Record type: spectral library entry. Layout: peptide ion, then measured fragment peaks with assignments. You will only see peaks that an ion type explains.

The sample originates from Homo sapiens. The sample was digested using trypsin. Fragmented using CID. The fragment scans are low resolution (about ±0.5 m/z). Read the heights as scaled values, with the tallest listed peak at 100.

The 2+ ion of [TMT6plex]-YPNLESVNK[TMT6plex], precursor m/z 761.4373
365.3  17 a1
376.3  13 y1
393.2  46 b1
394.1  6 b1+i
490.3  19 b2 or y2
589.3  8 y3
676.3  27 y4
677.4  6 y4+i
717.4  8 b4
752.8  55 precursor-H2O²⁺
805.5  12 y5
918.5  6 y6
933.5  6 b6
1129.7  100 y8
1130.8  40 y8+i
1146.6  9 b8
1147.6  5 b8+i
Probability: 99%

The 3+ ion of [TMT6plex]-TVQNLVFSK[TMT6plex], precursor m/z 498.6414
305.7  14 y3²⁺
336.7  4 b4²⁺
355.2  5 y4²⁺
376.3  17 y1
393.2  32 b5²⁺
443.0  100 b6²⁺
463.3  18 y2
516.5  15 b7²⁺
560.0  16 b8²⁺
592.2  3 y3-H2O
610.3  52 y3
611.4  13 y3+i
672.3  5 b4
709.4  8 y4
767.4  3 b5-H2O
785.4  9 b5
786.4  5 b5+i
884.5  8 b6
885.5  2 b6+i
Probability: 99%

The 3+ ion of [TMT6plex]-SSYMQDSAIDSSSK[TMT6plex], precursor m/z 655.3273
376.3  72 y1
377.3  13 y1+i
463.3  86 y2
464.3  17 y2+i
506.0  14 b7-H2O²⁺
514.6  22 b7²⁺
541.3  96 b8-H2O²⁺
550.3  87 y3
597.9  8 b9-H2O²⁺
607.0  90 b9²⁺
634.1  17 y10²⁺
637.4  39 y4
664.2  7 b10²⁺
698.8  24 b11-H2O²⁺
708.0  79 b11²⁺
742.5  100 b12-H2O²⁺
786.1  90 b13-H2O²⁺
795.0  18 b13²⁺
865.4  7 y6
1099.5  26 b8
1100.6  11 b8+i
1212.6  7 b9
Probability: 99%

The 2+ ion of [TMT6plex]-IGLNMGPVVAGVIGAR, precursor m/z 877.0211
315.2  20 a1
343.2  24 b1
400.3  37 b2
485.3  26 a3
513.3  29 b3
627.4  49 b4
643.2  20 y7
730.4  24 a5
742.5  22 y8
758.3  57 b5
815.4  51 b6
868.5  100 precursor-H2O²⁺
938.6  50 y10
939.7  18 y10+i
995.6  89 y11
996.8  28 y11+i
1011.6  39 b8
1012.8  19 b8+i
1110.6  19 b9
1126.6  27 y12
1127.5  21 y12+i
1240.7  58 y13
1241.6  38 y13+i
1410.9  73 y15
1411.8  40 y15+i
Probability: 99%

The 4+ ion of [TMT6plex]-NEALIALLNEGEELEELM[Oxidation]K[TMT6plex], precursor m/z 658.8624
376.3  50 y1
377.3  12 y1+i
421.5  73 b6²⁺
477.9  91 b7²⁺
505.3  9 y2-H2O
523.4  71 y2
524.3  16 y2+i
534.3  52 b8²⁺
544.3  13 b3
636.3  11 y3
765.4  15 y4
766.3  9 y4+i
770.4  17 b5
783.7  100 y11²⁺
839.9  29 y12²⁺
870.2  11 b14²⁺
896.8  28 y13²⁺
954.4  15 b7
Probability: 99%